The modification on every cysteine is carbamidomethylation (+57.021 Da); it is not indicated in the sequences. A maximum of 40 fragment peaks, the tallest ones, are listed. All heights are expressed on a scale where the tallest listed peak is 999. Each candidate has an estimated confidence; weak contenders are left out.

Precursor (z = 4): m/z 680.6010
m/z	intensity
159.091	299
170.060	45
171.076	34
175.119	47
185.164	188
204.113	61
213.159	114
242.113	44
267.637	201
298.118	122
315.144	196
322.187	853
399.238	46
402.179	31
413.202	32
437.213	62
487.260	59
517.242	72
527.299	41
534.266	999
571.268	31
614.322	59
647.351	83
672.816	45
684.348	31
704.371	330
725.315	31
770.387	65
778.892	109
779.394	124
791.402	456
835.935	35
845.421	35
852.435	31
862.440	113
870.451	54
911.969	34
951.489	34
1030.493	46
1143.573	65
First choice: LVWQSSSVVFHTGAGISTASGIPDFR
Confidence: secure, 99%
Elemental formula: C123H187N33O37; Mass error: -0.6 ppm; Explained intensity: 84%; Cleavages seen: 13 of 25
Assigned peaks: 159.091 -> immonium W, 175.119 -> y1, 185.164 -> a2, 213.159 -> b2, 267.637 -> y4^2, 315.144 -> internal WQ, 322.187 -> y2, 399.238 -> b3, 402.179 -> internal WQS, 437.213 -> y3, 517.242 -> y4-NH3, 527.299 -> b4, 534.266 -> y4, 614.322 -> b5, 647.351 -> y5, 704.371 -> y6, 770.387 -> b7-H2O, 778.892 -> b15^2, 779.394 -> b15^2 M+1, 791.402 -> y7, 845.421 -> y8-NH3, 862.440 -> y8

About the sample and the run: The sample under study is from Homo sapiens. Protease used: trypsin. Note that fragmentation was by HCD.